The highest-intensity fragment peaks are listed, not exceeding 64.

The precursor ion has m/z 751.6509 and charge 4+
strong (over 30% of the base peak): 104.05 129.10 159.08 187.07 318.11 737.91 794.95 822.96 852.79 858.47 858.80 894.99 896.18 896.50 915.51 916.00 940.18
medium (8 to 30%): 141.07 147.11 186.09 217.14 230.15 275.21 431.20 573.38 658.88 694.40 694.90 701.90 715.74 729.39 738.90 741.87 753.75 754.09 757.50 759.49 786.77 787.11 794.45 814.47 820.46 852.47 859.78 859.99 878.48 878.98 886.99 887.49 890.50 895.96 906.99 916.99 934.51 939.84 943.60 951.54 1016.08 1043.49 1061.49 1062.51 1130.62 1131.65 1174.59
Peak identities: 104.05 [immonium M], 129.10 [y1-H2O], 147.11 [y1], 230.15 [b2], 275.21 [y2], 658.88 [y13^2], 694.40 [y14^2], 694.90 [y14^2 M+1], 729.39 [y15-NH3^2], 737.91 [y15^2], 794.45 [y16^2], 794.95 [y16^2 M+1], 822.96 [y17^2], 878.48 [y18-NH3^2], 878.98 [y18-NH3^2 M+1], 886.99 [y18^2], 887.49 [y18^2 M+1], 906.99 [y19-NH3^2], 915.51 [y19^2], 916.00 [y19^2 M+1], 943.60 [y9], 1043.49 [b11-H2O], 1061.49 [b11], 1174.59 [b12]
Best match: KTPGVDMSTGSLGQGLSAANGMALAGKLDKK - 0.90
Mods: none
Precursor error: +7.2 ppm
Cleavages seen: 12 of 30
Source protein: 1-deoxy-D-xylulose-5-phosphate synthase (DEACI_0331, A0A8S0WKY8)
Organism: Acididesulfobacillus acetoxydans
Neutral mass: 3002.574 Da
Order not fixed by the main ion series: K1-T2, P3-S11, A19-M22, A23-D29

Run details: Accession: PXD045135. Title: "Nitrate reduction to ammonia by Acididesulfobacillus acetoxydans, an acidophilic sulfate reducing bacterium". The biological material was derived from Acididesulfobacillus acetoxydans. Acididesulfobacillus acetoxydans, an acidophilic sulfate reducer, was grown with nitrate or sulfate as electron acceptor to find enzymes of dissimilatory nitrate reduction to ammonium. Comparative proteomics of four biological replicates per condition was performed. Conditions of this sample: strain: DSM 29876; material: cells; medium: anoxic basal medium with glycerol and yeast extract; time: mid-exponential phase; treatment: sulfate as electron acceptor (20 mM sulfate). Proteins were subjected to digestion with trypsin. Mass spectrometer Orbitrap Exploris 480, fragmentation HCD.